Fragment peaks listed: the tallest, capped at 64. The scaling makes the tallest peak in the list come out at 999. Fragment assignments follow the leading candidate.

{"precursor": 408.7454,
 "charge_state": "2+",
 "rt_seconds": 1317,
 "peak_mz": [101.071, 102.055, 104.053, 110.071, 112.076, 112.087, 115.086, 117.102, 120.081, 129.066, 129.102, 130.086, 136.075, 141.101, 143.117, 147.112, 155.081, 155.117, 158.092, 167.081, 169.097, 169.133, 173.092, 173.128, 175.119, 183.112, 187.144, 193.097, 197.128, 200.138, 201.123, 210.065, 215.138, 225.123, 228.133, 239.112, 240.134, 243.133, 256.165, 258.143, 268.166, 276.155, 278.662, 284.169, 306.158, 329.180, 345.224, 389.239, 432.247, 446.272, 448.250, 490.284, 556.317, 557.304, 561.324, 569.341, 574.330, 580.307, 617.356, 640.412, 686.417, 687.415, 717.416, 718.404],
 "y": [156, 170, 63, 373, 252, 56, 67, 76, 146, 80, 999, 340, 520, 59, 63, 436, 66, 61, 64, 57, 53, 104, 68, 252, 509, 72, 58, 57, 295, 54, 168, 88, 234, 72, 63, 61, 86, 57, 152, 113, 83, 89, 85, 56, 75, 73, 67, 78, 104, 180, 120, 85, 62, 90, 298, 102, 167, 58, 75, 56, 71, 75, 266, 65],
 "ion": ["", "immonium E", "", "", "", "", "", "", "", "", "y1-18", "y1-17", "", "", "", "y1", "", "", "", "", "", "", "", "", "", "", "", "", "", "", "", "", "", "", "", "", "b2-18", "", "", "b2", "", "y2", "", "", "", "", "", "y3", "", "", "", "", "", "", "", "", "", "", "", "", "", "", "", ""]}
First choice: KELGLEK
Certainty: 60%
Alternatives: -
Neutral mass: 815.476 Da

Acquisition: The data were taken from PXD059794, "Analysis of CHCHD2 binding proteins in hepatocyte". The sample was prepared from Mus musculus. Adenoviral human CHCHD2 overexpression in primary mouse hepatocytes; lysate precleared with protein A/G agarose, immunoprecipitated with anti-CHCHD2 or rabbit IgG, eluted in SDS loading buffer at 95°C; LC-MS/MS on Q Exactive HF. The proteins were cleaved with trypsin. The mass spectrometer used for acquisition was Q Exactive HF.